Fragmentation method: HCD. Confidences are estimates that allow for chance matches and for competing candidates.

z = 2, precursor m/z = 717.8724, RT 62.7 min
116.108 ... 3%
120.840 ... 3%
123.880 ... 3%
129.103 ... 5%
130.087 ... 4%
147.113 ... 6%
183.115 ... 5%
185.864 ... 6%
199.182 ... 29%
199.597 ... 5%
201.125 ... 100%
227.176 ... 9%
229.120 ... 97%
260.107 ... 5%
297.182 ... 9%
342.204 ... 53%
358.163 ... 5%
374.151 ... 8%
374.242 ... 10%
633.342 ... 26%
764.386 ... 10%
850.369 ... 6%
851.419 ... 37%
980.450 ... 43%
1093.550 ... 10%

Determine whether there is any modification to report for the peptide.
No, none.

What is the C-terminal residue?
K (lysine).

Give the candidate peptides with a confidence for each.
1. DILLESMMQNLK (confidence 99%)

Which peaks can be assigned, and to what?
129.10 y1-H2O+, 130.09 y1-NH3+, 147.11 y1+, 199.18 internal IL-CO, 201.13 a2+, 227.18 internal IL, 229.12 b2+, 260.11 internal MQ, 342.20 b3+, 374.15 internal MQN, 374.24 y3+, 633.34 y5+, 764.39 y6+, 851.42 y7+, 980.45 y8+, 1093.55 y9+

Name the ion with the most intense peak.
m/z 201.125 represents a2+, namely the first 2 residues (DI), charge 1+, minus CO.

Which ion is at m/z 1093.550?
The identity of the m/z 1093.550 peak is y9+: the last 9 residues (LESMMQNLK), charge 1+.

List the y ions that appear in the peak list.
y1, y3, y5, y6, y7, y8 and y9.

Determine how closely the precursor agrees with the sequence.
From the calculated m/z, 717.8702, an error of +3.1 ppm follows.